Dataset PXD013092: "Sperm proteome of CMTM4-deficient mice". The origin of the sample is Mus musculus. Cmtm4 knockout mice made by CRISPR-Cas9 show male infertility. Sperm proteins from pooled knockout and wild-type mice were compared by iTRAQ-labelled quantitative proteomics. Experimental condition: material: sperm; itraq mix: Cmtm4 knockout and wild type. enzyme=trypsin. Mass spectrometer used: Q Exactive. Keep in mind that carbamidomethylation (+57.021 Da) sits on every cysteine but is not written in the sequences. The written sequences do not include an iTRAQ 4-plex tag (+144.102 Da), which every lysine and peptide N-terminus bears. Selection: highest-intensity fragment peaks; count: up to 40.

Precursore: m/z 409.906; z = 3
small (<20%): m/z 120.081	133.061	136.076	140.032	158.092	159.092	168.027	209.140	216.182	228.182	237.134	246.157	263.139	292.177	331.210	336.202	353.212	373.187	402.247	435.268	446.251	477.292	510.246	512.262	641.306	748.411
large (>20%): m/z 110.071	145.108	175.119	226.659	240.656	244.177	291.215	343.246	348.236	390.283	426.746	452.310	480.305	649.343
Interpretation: VVHVN[Ammonia-loss]GFGK
Confidence: fair, 70%
Alternatives: another sequence or form (speculative, 30%)
Observed mass: 1226.696 Da
Identified fragments: 110.071 is immonium H, 120.081 is immonium F, 145.108 is whole tag, 209.140 is internal VH-CO, 216.182 is a1, 237.134 is internal VH, 240.656 is b3^2, 244.177 is b1, 291.215 is y1, 331.210 is y2-NH3, 336.202 is internal VHV, 343.246 is b2, 348.236 is y2, 452.310 is a3, 477.292 is y3-H2O, 480.305 is b3, 649.343 is y5, 748.411 is y6